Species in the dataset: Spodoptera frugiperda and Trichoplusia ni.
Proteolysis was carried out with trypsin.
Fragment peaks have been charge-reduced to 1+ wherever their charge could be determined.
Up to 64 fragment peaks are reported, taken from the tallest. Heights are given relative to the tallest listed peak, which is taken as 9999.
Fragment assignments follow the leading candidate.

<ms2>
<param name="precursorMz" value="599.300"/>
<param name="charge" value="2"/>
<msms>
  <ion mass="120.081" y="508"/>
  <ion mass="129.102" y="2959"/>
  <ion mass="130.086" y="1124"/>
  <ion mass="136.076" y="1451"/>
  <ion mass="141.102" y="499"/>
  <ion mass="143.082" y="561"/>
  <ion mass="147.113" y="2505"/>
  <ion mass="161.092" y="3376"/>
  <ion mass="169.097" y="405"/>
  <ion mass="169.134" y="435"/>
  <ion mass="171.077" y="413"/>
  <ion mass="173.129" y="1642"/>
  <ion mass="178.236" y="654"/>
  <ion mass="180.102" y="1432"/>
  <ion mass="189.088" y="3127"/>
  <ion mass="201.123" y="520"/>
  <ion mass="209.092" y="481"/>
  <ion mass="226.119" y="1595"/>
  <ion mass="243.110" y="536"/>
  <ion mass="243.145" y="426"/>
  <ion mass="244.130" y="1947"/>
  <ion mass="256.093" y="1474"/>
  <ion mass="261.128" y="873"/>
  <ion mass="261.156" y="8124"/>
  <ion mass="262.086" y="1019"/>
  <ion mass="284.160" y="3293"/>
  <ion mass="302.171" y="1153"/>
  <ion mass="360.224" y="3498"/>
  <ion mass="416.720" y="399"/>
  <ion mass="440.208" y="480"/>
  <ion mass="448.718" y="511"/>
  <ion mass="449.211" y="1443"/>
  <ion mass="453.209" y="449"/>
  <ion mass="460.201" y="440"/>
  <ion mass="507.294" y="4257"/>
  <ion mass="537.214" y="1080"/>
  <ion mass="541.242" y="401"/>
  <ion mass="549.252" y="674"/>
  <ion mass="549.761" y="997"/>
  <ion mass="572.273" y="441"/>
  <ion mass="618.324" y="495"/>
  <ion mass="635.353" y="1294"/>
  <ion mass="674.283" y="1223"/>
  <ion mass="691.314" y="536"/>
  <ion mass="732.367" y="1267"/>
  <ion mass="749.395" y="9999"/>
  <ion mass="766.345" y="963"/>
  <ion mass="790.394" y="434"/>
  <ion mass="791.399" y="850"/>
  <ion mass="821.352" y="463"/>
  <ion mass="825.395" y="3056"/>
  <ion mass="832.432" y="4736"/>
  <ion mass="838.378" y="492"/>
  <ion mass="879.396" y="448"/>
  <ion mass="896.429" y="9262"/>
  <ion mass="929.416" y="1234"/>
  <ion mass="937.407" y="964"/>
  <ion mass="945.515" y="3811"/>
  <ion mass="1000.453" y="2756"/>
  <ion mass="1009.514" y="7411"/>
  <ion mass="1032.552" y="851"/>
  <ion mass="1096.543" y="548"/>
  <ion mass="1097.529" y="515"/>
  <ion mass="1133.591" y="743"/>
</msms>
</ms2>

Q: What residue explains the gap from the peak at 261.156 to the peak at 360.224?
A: The gap comes to 99.068. The residue that fits is valine (V), residue mass 99.068.

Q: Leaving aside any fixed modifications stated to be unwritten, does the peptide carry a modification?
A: Yes; oxidation on M4.

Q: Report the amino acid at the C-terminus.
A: That is lysine (K).

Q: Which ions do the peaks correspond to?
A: {"147.113": "y1", "261.156": "y2", "360.224": "y3", "507.294": "y4", "635.353": "y5", "749.395": "y6", "896.429": "y7", "448.718": "y7++", "1009.514": "y8", "1096.543": "y9", "189.088": "b2", "302.171": "b3", "449.211": "b4", "691.314": "b6", "838.378": "b7", "129.102": "y1-H2O", "130.086": "y1-NH3", "243.145": "y2-H2O", "244.130": "y2-NH3", "618.324": "y5-NH3", "732.367": "y6-NH3", "832.432": "y7-CH4SO", "879.396": "y7-NH3", "416.720": "y7-CH4SO++", "440.208": "y7-NH3++", "945.515": "y8-CH4SO", "1032.552": "y9-CH4SO", "171.077": "b2-H2O", "284.160": "b3-H2O", "674.283": "b6-NH3", "821.352": "b7-NH3", "161.092": "a2", "173.129": "internal SL-CO", "201.123": "internal SL", "243.110": "internal NQ", "261.128": "internal LM[Oxidation]", "262.086": "internal M[Oxidation]N", "537.214": "internal M[Oxidation]NQF", "120.081": "imm(F)"}

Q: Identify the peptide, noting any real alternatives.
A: TSLM[Oxidation]NQFVNK
Assignment confidence: 99%
Alternative assignments: n/a

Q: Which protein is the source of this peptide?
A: Rab7 protein (LOC118263116, A0A2H1VJX1, Spodoptera frugiperda), residues 22 to 31 (other genes whose proteins hold it: 1).

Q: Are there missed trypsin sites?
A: Zero missed sites.

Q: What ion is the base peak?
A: m/z 749.395 is identified as y6, representing the last 6 residues (NQFVNK), charge 1+.

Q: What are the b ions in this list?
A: b2, b3, b4, b6 and b7.